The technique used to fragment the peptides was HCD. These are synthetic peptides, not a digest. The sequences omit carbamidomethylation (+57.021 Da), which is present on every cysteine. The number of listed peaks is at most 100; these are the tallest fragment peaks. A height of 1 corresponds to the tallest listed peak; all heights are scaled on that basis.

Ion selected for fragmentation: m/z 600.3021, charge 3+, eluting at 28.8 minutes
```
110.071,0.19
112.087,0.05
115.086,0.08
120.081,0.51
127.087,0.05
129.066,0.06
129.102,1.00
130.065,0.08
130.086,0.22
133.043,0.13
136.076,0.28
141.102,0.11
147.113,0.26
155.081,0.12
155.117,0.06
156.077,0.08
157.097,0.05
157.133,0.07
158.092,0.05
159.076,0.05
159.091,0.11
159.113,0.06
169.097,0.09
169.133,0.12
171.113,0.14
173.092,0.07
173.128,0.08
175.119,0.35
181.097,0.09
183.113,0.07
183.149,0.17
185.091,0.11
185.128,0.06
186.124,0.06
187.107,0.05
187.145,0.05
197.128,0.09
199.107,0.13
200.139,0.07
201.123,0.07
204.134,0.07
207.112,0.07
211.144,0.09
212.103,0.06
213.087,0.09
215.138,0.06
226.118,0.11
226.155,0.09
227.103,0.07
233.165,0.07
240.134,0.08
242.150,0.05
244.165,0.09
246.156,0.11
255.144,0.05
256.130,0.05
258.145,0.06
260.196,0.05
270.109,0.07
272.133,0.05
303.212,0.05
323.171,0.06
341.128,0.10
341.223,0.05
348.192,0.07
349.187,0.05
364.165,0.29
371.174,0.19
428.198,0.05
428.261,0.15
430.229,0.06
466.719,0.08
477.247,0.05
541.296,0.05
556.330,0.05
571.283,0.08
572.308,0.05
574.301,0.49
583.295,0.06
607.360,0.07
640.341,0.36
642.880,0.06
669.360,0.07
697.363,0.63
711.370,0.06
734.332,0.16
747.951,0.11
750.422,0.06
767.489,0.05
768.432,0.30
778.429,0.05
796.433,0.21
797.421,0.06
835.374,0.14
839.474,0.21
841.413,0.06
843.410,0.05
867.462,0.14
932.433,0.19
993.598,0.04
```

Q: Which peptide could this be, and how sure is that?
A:
* ARLSPDGVAPTCPLCGK (0.99)

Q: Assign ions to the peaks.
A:
m/z 112.09: immonium R-NH3
m/z 129.10: y1-H2O
m/z 130.09: y1-NH3
m/z 133.04: immonium C(cam)
m/z 147.11: y1
m/z 186.12: y2-H2O
m/z 187.11: y2-NH3
m/z 204.13: y2
m/z 270.11: PDG internal
m/z 349.19: b7^2
m/z 364.17: y3
m/z 371.17: CPL internal
m/z 428.20: PLCG internal
m/z 428.26: b4
m/z 466.72: y8^2
m/z 477.25: y4
m/z 571.28: y11-H2O^2
m/z 574.30: y5
m/z 640.34: b6
m/z 697.36: b7
m/z 734.33: y6
m/z 768.43: a8
m/z 778.43: b8-H2O
m/z 796.43: b8
m/z 835.37: y7
m/z 839.47: a9
m/z 867.46: b9
m/z 932.43: y8

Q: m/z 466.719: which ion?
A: Peak at m/z 466.719, assigned y8^2: the last 8 residues (PTCPLCGK), charge 2+.